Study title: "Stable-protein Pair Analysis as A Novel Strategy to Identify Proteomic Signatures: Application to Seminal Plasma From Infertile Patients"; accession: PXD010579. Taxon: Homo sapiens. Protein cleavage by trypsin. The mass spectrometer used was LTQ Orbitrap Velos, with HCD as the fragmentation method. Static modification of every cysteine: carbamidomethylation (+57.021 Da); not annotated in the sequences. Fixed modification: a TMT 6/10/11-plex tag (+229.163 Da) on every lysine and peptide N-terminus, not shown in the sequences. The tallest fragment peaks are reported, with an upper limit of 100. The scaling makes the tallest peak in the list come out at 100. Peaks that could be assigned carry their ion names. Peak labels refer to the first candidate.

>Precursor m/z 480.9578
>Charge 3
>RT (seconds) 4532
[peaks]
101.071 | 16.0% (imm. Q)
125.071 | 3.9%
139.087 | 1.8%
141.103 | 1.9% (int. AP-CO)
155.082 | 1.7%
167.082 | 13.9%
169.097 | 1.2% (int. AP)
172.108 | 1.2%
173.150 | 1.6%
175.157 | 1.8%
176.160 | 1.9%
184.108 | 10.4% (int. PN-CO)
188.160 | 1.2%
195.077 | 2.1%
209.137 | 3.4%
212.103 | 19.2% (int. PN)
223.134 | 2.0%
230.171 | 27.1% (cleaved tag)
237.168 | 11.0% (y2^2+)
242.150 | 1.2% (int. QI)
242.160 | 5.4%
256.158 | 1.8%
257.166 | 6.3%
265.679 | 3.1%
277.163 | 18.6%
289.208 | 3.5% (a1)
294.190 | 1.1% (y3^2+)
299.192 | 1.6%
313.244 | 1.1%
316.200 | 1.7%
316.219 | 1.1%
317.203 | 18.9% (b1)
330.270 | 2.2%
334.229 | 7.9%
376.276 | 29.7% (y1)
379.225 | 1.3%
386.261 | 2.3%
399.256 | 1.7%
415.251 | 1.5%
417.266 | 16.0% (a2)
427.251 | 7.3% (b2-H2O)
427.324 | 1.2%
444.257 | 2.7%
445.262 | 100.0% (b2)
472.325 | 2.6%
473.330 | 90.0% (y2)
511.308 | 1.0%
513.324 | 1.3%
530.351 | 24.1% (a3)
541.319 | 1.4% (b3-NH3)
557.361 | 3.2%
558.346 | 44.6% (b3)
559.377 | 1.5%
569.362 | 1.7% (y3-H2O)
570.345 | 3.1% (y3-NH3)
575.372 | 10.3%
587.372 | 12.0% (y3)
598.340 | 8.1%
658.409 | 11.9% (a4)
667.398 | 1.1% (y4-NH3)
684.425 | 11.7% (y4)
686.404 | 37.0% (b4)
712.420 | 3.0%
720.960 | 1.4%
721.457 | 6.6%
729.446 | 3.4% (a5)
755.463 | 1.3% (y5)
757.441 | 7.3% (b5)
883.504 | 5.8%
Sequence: SQIQAPNPK (99%)
Mass error: +0.9 ppm
Neutral mass: 1439.852 Da
Order taken from the database: none